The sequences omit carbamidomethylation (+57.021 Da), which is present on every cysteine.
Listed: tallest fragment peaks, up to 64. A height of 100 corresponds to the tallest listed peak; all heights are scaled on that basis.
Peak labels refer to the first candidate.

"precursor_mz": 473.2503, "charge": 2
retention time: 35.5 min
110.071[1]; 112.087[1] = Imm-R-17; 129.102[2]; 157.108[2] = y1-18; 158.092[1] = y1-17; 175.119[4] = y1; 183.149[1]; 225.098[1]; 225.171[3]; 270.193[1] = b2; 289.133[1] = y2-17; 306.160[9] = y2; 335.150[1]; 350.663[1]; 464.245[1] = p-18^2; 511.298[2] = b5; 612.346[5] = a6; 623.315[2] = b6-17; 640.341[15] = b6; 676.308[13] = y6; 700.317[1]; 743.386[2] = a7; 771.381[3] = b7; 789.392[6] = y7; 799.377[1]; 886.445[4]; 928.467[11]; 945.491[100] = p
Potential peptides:
* RLPSGEMR, 0.99
Modifications: none
Monoisotopic mass: 944.4862 Da
Bonds covered: 5 of 7
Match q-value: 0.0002
Residues the ladder does not order: P3-G5

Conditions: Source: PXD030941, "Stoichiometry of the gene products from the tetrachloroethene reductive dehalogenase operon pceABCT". Cell-free extracts and soluble and membrane fractions from cultures grown on H2 with tetrachloroethene were analysed by discovery shotgun proteomics. These runs guided peptide selection for a targeted, heavy-peptide quantification. Cleavage enzyme: trypsin. Mass spectrometer used: Orbitrap Exploris 480.